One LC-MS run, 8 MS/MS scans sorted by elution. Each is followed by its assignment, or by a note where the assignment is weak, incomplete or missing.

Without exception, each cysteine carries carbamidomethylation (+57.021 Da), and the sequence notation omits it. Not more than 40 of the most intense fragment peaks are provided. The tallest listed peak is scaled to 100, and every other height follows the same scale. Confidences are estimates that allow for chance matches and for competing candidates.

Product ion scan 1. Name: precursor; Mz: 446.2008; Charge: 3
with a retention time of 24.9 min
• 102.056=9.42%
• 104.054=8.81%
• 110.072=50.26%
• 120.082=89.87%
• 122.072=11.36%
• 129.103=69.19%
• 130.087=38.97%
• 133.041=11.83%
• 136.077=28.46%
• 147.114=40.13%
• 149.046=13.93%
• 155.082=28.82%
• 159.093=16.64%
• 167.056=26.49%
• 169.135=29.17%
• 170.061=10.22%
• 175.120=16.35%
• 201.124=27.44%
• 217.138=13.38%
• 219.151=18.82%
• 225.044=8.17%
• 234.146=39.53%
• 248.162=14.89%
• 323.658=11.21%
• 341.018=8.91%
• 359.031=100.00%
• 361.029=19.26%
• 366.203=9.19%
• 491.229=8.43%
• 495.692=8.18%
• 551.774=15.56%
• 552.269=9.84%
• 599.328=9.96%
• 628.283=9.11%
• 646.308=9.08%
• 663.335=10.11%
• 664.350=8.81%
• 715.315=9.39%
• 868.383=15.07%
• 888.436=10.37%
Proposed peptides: {"LMVDCSHDNSR picked at isotope +3": 0.75}
Observed mass: 1335.581 Da (M+3 peak)
What each peak is: [(175.120, "y1"), (491.229, "y4"), (628.283, "y5"), (715.315, "y6"), (495.692, "y8^2+"), (217.138, "a2"), (104.054, "immonium M"), (110.072, "immonium H")]

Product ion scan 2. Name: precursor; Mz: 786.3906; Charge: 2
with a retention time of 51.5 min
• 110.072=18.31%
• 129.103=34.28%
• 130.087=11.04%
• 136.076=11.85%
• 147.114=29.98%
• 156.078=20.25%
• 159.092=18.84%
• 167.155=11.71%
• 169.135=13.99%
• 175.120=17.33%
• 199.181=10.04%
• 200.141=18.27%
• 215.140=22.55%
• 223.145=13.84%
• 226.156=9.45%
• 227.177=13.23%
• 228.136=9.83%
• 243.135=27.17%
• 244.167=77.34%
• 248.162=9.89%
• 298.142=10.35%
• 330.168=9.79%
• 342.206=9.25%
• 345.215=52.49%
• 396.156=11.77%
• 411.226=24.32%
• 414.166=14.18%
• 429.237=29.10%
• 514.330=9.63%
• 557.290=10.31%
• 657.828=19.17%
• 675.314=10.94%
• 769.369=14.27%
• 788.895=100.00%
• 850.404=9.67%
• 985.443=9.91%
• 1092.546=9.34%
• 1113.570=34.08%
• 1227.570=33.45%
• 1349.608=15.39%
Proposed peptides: {"LESEPGILNHDPTK with a sodium ion in place of a proton (+21.982 Da); the site is not settled": 0.40}
Observed mass: 1570.767 Da
What each peak is: [(147.114, "y1"), (248.162, "y2"), (345.215, "y3"), (1113.570, "y10"), (557.290, "y10^2+"), (243.135, "b2"), (330.168, "b3"), (1227.570, "b11"), (129.103, "y1-H2O"), (130.087, "y1-NH3"), (215.140, "a2"), (110.072, "immonium H")]

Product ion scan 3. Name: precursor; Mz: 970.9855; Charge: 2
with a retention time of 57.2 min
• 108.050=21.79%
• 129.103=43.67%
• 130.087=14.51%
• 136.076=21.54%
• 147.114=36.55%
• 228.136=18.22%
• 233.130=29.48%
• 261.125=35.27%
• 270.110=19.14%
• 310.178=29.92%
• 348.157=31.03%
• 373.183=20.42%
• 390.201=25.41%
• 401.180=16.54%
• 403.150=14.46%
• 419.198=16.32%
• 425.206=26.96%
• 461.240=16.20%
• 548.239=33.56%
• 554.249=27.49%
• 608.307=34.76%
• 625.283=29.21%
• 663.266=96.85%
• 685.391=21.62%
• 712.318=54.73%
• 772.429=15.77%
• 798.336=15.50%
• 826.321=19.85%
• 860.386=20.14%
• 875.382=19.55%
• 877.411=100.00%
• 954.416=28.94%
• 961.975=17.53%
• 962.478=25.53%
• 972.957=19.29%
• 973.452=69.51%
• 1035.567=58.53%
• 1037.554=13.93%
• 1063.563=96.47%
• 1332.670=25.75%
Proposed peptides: {"SREPLEHTIPGDFANEK picked at isotope +1": 0.90}
Elemental formula: C84H130N24O29
Theoretical neutral mass: 1938.9436 Da
Share of listed intensity explained: 43%
Organism: Candida albicans
Observed mass: 1939.956 Da (M+1 peak)
Order not fixed by the main ion series: S1-E3, P4-I9, P10-D12, N15-E16
What each peak is: [(147.114, "y1"), (390.201, "y3"), (461.240, "y4"), (608.307, "y5"), (877.411, "y8"), (373.183, "b3"), (1063.563, "b9"), (1332.670, "b12"), (129.103, "y1-H2O"), (130.087, "y1-NH3"), (860.386, "y8-NH3"), (1035.567, "a9"), (961.975, "precursor-NH3^2+"), (270.110, "PGD internal"), (962.478, "precursor-NH3^2+ isotope")]

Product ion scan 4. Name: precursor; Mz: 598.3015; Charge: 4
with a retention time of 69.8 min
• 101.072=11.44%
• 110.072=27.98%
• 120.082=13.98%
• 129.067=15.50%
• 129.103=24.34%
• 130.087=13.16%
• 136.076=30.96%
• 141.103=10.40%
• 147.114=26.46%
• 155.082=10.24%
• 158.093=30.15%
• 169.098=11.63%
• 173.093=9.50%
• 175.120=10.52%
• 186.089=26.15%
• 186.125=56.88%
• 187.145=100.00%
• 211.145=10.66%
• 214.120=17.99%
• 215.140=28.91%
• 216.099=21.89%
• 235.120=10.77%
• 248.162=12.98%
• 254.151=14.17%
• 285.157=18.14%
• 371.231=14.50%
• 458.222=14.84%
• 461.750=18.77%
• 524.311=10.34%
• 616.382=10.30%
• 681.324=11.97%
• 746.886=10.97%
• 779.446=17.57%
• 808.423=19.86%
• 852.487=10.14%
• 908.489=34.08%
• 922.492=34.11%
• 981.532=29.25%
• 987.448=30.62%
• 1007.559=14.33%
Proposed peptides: {"TNPPDNTGVPHILEHTTLCGSK picked at isotope +2": 0.60}
Observed mass: 2389.177 Da (M+2 peak)
What each peak is: [(147.114, "y1"), (746.886, "y13^2+"), (216.099, "b2"), (129.103, "y1-H2O"), (130.087, "y1-NH3"), (285.157, "a3"), (110.072, "immonium H")]

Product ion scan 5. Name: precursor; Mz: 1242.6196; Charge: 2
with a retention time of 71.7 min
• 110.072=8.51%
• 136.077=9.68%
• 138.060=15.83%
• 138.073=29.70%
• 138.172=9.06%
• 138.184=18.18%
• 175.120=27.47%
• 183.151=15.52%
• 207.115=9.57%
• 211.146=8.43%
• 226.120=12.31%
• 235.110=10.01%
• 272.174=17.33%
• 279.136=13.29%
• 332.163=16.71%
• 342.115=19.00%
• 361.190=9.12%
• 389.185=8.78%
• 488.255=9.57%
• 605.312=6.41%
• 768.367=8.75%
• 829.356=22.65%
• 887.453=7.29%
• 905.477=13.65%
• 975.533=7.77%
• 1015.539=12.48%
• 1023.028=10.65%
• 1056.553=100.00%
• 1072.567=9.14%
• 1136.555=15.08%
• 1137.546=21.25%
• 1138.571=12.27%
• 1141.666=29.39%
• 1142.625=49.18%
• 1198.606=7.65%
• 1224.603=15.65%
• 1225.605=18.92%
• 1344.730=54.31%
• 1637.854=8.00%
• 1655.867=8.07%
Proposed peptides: {"AYPLPAHHKPNLTNTPGAYVCY": 0.90}
Elemental formula: C114H166N30O31S
Theoretical neutral mass: 2483.2056 Da
Share of listed intensity explained: 26%
Organism: Candida albicans
Observed mass: 2483.225 Da
Cleavage: one end was not made by the enzyme
Order not fixed by the main ion series: A1-Y2, L4-H8, P10-T15, P16-G17, A18-V20, C21-Y22
What each peak is: [(342.115, "y2"), (829.356, "y7"), (235.110, "b2"), (332.163, "b3"), (887.453, "b8"), (1015.539, "b9"), (1655.867, "b15"), (905.477, "b17^2+"), (605.312, "b11-NH3^2+"), (1637.854, "b15-H2O"), (207.115, "a2"), (226.120, "PGA internal"), (389.185, "PGAY internal"), (488.255, "PGAYV internal"), (110.072, "immonium H"), (136.077, "immonium Y")]

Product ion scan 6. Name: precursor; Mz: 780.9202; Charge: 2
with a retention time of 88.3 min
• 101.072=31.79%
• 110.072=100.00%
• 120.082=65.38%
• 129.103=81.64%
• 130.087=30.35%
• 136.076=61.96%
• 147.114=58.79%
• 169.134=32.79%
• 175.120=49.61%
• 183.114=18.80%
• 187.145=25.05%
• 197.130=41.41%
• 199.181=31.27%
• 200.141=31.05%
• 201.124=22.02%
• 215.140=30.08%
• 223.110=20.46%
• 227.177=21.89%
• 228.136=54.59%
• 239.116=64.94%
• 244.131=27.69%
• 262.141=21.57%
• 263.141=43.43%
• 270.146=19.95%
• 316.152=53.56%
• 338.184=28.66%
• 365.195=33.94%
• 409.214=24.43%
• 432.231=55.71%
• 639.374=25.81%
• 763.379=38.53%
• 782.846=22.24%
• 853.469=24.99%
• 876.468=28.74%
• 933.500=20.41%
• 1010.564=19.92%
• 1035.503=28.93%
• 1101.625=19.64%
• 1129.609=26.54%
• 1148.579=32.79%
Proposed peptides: {"LNHFNPNSLIFDK picked at isotope +2": 0.90}
Elemental formula: C72H107N19O20
Theoretical neutral mass: 1557.7940 Da
Share of listed intensity explained: 36%
Organism: Candida albicans
Observed mass: 1559.826 Da (M+2 peak)
Order not fixed by the main ion series: L1-N2, F4-I10
What each peak is: [(147.114, "y1"), (262.141, "y2"), (409.214, "y3"), (228.136, "b2"), (365.195, "b3"), (129.103, "y1-H2O"), (130.087, "y1-NH3"), (244.131, "y2-H2O"), (200.141, "a2"), (110.072, "immonium H"), (120.082, "immonium F")]

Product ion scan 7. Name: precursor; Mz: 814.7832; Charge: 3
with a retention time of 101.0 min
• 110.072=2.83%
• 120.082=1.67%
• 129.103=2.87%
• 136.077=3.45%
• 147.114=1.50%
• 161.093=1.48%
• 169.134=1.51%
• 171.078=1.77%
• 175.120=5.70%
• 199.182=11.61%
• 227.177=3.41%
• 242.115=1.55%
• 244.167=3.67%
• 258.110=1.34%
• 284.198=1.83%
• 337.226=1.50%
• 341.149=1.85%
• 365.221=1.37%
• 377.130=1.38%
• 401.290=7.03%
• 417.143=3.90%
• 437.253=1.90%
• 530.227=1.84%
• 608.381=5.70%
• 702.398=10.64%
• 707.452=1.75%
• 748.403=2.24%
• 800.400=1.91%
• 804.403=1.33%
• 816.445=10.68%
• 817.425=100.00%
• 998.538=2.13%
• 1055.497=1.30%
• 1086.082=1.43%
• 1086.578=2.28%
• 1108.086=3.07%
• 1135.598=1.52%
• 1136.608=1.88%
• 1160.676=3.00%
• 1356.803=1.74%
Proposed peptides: {"LIGYTQSGQHPVPGLADVPGPLPK picked at isotope +1": 0.90}
Elemental formula: C112H177N29O32
Theoretical neutral mass: 2440.3114 Da
Share of listed intensity explained: 21%
Organism: Candida albicans
Observed mass: 2441.328 Da (M+1 peak)
Order not fixed by the main ion series: Y4-H10, P11-V12, P13-D17, P19-L22
What each peak is: [(147.114, "y1"), (244.167, "y2"), (608.381, "y6"), (707.452, "y7"), (1160.676, "y12"), (1356.803, "y14"), (1108.086, "y22^2+"), (227.177, "b2"), (284.198, "b3"), (129.103, "y1-H2O"), (199.182, "a2"), (110.072, "immonium H"), (136.077, "immonium Y")]

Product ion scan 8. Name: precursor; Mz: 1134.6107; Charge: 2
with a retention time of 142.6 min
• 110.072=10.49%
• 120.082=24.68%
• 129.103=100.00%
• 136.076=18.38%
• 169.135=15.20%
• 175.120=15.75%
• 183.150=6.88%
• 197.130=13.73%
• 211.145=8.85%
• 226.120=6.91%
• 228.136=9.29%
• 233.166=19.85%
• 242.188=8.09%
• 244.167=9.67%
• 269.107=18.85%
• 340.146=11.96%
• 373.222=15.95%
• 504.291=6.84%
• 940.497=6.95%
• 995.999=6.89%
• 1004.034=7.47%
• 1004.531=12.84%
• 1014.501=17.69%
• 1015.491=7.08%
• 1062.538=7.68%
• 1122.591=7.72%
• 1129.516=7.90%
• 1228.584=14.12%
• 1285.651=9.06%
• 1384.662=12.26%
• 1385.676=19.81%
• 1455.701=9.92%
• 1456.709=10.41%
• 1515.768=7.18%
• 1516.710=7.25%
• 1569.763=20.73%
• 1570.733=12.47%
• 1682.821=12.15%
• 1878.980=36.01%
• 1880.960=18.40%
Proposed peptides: {"FIKPVLNAGVVDFEIFSESR picked at isotope +1": 0.99}
Elemental formula: C106H163N25O30
Theoretical neutral mass: 2266.1998 Da
Share of listed intensity explained: 42%
Organism: Candida albicans
Observed mass: 2267.207 Da (M+1 peak)
Order not fixed by the main ion series: F1-I2, P4-V5, G9-V10, F13-S19
What each peak is: [(175.120, "y1"), (1014.501, "y8"), (1129.516, "y9"), (1228.584, "y10"), (1384.662, "y12"), (1455.701, "y13"), (1569.763, "y14"), (1682.821, "y15"), (1878.980, "y17"), (1004.034, "y18^2+"), (233.166, "a2"), (228.136, "AGV internal"), (120.082, "immonium F"), (1004.531, "y18^2+ isotope"), (1385.676, "y12 isotope"), (1456.709, "y13 isotope")]

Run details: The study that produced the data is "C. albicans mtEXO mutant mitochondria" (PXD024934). Species sampled: Candida albicans. Sample details: material: isolated mitochondria; extract: FASP trypsin digest. Digestion: trypsin. These are HCD spectra acquired on LTQ Orbitrap Elite.